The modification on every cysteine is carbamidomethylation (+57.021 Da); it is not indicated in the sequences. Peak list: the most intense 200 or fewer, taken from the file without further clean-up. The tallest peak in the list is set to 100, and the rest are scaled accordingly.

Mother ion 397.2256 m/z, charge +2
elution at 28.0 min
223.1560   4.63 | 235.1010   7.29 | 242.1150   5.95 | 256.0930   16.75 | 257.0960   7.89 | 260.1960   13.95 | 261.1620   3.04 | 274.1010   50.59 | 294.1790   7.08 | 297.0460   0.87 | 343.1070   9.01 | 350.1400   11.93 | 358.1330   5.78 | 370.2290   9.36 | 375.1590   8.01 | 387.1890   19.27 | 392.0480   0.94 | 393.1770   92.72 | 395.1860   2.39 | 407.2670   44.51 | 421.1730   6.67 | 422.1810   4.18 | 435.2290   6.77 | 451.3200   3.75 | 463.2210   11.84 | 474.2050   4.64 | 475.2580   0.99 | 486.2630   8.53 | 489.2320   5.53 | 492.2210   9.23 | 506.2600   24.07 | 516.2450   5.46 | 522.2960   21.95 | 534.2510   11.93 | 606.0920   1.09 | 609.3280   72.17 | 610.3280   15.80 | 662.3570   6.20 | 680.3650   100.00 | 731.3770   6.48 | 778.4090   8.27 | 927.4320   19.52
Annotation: [(260.1960, "y2 +LK"), (407.2670, "y3 +F"), (522.2960, "y4 +D"), (609.3280, "y5 +S"), (680.3650, "y6 +A"), (387.1890, "b4"), (534.2510, "b5 +F"), (662.3570, "y6-H2O"), (516.2450, "b5-H2O"), (506.2600, "a5"), (261.1620, "int(FL)"), (421.1730, "int(ASDF)"), (463.2210, "int(SDFL)"), (610.3280, "y5 13C")]
Candidates, best first:
#1 IASDFLK (confidence 99%)
Modifications: none; Elemental formula: C37H60N8O11; Calculated mass: 792.4382 Da; Mass error: -1.9 ppm; Explained intensity: 53%; Bonds covered: 5 of 6; Protein match: HD domain-containing protein (SAMN05444388_102504, A0A1M5JFB9); Residues: 80-86; Neutral mass: 792.437 Da

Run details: Species: Flavobacterium johnsoniae. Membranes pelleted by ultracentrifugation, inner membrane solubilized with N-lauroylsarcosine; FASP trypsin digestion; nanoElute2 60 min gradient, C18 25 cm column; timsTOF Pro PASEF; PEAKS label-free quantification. The protease used was trypsin. Which instrument? timsTOF Pro.